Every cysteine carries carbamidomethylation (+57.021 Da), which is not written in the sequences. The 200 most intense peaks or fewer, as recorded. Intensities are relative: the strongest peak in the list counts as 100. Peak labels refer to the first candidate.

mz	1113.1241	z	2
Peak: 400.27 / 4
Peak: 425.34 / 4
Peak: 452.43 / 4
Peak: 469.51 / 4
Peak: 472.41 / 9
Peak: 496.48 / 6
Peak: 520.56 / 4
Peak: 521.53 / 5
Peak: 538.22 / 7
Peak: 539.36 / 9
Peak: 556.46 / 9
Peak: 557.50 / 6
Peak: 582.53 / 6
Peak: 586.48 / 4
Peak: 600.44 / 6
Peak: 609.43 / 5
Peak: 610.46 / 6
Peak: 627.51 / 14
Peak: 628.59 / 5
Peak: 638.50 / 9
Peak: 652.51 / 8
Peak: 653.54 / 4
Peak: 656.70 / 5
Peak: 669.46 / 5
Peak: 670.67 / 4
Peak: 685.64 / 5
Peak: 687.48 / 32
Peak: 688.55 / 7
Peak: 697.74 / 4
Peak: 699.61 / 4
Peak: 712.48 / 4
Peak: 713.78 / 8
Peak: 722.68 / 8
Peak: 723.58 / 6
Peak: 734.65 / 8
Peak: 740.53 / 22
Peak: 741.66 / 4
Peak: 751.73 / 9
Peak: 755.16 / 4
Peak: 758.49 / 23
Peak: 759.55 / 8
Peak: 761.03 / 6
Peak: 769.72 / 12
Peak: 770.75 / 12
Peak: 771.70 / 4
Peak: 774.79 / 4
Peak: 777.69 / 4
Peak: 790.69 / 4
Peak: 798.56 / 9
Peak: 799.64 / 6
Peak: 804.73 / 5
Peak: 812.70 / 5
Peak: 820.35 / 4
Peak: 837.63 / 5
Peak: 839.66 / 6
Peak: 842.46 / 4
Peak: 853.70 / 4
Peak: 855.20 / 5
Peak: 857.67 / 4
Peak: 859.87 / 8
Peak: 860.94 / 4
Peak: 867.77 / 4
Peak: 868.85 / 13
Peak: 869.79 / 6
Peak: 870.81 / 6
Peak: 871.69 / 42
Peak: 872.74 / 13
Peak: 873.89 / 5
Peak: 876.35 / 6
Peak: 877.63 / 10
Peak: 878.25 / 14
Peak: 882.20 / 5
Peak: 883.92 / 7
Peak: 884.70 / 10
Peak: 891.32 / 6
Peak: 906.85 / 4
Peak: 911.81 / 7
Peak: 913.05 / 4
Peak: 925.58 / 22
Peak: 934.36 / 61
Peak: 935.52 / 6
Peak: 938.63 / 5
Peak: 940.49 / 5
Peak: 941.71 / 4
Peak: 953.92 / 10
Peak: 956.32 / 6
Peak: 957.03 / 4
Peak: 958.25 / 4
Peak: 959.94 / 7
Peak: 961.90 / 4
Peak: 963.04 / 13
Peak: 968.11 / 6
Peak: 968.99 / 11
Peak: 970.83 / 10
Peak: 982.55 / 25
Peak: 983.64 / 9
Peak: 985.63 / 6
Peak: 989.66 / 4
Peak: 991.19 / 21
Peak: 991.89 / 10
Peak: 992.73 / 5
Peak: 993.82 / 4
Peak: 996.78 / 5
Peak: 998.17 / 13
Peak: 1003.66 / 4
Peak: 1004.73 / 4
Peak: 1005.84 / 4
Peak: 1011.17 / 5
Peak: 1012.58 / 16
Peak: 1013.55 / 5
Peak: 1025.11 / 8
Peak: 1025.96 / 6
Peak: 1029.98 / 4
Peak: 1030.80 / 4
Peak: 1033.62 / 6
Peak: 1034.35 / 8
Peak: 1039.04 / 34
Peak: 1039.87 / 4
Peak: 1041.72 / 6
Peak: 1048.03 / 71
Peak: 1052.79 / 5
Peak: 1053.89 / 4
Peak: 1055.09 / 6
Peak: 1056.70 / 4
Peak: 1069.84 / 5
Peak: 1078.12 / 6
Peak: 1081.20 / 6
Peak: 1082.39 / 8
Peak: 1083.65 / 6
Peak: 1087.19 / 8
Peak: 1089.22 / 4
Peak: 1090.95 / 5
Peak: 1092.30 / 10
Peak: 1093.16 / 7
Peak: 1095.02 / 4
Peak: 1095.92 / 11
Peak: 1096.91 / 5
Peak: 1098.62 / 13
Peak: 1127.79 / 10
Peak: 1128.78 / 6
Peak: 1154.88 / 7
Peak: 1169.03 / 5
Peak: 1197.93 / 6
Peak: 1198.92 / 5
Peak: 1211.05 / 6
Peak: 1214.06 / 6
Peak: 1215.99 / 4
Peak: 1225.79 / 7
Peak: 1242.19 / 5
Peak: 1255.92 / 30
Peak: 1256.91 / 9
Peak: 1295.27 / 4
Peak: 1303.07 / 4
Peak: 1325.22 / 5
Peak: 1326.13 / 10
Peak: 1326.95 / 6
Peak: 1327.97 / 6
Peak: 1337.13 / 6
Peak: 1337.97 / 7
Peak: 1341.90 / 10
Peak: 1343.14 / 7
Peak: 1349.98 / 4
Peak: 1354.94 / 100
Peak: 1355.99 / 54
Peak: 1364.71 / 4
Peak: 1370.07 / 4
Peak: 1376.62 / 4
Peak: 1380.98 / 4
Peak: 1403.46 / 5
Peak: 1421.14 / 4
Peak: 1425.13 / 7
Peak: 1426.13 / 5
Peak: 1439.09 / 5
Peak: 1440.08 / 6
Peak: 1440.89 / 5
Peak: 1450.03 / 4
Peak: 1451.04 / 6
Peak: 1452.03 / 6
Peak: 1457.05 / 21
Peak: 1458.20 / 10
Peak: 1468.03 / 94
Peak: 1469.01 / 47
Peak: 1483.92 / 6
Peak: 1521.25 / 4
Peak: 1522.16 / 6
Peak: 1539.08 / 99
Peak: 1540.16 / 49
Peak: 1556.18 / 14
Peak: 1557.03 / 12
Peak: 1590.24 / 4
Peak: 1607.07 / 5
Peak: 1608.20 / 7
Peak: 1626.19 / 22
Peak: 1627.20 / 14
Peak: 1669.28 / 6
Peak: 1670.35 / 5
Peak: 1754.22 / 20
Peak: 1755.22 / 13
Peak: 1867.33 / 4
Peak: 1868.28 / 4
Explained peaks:
y5	472.41
b5-H2O	539.36
y6	600.44
b6-H2O	652.51
y7	687.48
y7+i	688.55
b13^2	734.65
b7-H2O	751.73
y8	758.49
y8+i	759.55
b7	769.72
y9	871.69
y9+i	872.74
b8	884.70
b17^2	934.36
y10	970.83
b9	1012.58
b9+i	1013.55
b20^2 or y20-H2O^2	1048.03
y11	1098.62
b10	1127.79
b10+i	1128.78
b11	1255.92
b11+i	1256.91
b12-NH3	1337.97
y13	1341.90
b12	1354.94
b12+i	1355.99
b13-H2O	1450.03
b13-NH3	1451.04
b13-NH3+i	1452.03
y14	1457.05
y14+i	1458.20
b13	1468.03
b13+i	1469.01
b14	1539.08
b14+i	1540.16
y15	1556.18
y15+i	1557.03
b15	1626.19
b15+i	1627.20
b16	1754.22
b16+i	1755.22
b17	1867.33
b17+i	1868.28
Putative peptide: LSINEIVDKDQVLASQIGGLL
ID confidence: secure
Runners-up: none in contention
Mods: none | Mass error: +1.0 ppm | Explained intensity: 51% | Backbone bonds with an ion: 12 of 20 | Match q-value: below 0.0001 | Species: Staphylococcus aureus | Precursor neutral mass: 2224.234 Da

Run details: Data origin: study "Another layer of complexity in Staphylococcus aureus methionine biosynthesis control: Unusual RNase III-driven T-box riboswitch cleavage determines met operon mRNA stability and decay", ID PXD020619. Organism(s): Staphylococcus aureus subsp. aureus str. Newman. Recorded for this sample: strain: Newman; material: cells; medium: chemically defined medium without methionine; treatment: methionine addition after methionine deprivation; dose: 10 mM methionine; time: 60 min after methionine addition; method: Orbitrap Elite, label-free. Digestion of the proteins employed trypsin. These are CID spectra. Fragment tolerance: 0.5 m/z.